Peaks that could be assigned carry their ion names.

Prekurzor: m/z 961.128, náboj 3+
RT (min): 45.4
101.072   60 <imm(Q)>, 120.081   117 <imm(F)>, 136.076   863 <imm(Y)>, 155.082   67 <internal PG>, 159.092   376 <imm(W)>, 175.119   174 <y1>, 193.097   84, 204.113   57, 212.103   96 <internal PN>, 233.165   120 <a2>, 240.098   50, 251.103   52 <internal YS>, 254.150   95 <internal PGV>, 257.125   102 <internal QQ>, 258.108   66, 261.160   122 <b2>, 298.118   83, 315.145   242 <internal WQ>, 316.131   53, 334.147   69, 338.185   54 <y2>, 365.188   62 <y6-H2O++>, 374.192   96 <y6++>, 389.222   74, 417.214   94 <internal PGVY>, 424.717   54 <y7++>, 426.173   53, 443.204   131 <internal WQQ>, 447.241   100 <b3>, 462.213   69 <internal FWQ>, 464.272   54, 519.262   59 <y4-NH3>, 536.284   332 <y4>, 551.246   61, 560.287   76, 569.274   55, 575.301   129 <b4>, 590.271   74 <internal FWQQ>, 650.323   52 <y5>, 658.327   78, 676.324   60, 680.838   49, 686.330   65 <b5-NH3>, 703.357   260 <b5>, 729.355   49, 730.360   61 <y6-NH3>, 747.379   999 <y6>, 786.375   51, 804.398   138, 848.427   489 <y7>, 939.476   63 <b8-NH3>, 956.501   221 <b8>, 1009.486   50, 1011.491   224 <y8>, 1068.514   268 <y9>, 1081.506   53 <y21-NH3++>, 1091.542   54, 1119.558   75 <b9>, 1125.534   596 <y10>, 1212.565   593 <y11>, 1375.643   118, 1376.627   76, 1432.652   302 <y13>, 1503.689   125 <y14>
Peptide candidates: {"LFWQQPGVYSTAAGYSGGYTPNPTYR": 0.99}
Modified residues: none | Monoisotopic mass: 2880.3507 Da | Cleavages seen: 18 of 25 | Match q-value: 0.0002

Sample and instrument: Proteolytic enzyme: trypsin. Instrument = Q Exactive.